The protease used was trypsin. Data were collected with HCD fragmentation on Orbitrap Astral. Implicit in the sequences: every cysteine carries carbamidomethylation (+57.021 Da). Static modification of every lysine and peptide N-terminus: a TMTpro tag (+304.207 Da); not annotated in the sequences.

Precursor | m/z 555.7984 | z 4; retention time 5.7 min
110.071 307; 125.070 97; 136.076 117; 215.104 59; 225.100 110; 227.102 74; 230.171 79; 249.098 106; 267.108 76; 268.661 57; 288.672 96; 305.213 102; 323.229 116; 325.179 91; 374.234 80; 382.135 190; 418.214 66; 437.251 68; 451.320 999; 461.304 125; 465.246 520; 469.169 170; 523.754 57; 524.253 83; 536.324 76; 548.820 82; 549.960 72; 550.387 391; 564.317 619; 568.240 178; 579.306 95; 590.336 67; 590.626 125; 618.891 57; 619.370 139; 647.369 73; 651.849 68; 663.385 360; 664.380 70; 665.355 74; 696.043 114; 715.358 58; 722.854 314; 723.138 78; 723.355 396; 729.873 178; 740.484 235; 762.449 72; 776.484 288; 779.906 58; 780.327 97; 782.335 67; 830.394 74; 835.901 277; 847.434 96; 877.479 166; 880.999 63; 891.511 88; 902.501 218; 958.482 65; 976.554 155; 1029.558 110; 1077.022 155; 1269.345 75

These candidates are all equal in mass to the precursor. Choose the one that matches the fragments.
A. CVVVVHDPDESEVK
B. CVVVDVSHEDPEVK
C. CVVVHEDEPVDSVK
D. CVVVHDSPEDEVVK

B
Looking at matched b and y ions, we get 8 for A, 15 for B, 8 for C and 8 for D.

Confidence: firm, 99%
Fragment assignments:
Imm-H 110.071
VD internal 215.104
SH internal 225.100
PE internal 227.102
HE-H2O internal 249.098
HE internal 267.108
intact tag 305.213
HED internal 382.135
a1 437.251
y1 451.320
b1 465.246
SHED internal 469.169
a2 536.324
y2 550.387
b2 564.317
y7++ 579.306
b3 663.385
b9++ 665.355
b10++ 722.854
b10++ isotope 723.355
y10++ 729.873
b4 762.449
y4 776.484
b12++ 835.901
b5 877.479
y5 891.511
b6 976.554